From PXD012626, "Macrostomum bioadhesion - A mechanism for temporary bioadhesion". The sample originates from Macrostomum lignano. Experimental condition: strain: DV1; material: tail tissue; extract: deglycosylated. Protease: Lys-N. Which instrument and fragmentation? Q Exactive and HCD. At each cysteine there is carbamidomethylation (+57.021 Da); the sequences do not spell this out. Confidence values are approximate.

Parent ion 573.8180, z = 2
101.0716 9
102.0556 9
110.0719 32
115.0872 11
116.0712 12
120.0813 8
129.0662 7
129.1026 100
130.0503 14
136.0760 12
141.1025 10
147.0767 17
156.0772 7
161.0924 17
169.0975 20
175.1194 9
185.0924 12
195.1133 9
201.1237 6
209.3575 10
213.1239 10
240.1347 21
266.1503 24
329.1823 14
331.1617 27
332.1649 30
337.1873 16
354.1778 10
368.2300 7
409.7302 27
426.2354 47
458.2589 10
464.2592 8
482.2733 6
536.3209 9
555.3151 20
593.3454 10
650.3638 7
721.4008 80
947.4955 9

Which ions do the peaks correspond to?
- 161.09: y2 +AA
- 329.18: y4 +PA
- 426.24: y5 +P
- 129.07: b2 +AG
- 354.18: b5 +GPA
- 482.27: b6 +K
- 650.36: b8 +PA
- 721.40: b9 +A
- 409.73: b10^2 +P
- 458.26: b11^2 +P
- 464.26: b6-H2O
- 101.07: a2
- 240.13: int. PAA
- 266.15: int. APP
- 337.19: int. PAAP
- 368.23: int. AKPA
- 536.32: int. PAKPAA

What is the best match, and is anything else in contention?
AGGPAKPAAPPAAA
Posterior probability: 99%
Other contenders: n/a

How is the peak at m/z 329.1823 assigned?
The identity of the m/z 329.1823 peak is y4: the last 4 residues (PAAA), charge 1+.

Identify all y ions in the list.
y2, y4 and y5.

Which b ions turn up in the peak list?
b2, b5, b6, b8, b9, b10 and b11.

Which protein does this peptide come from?
Translation elongation factor EF1B beta/delta subunit guanine nucleotide exchange domain-containing protein (BOX15_Mlig005313g2, A0A267GLP4), residues 96 to 109 (not unique: other genes encoding it, 1).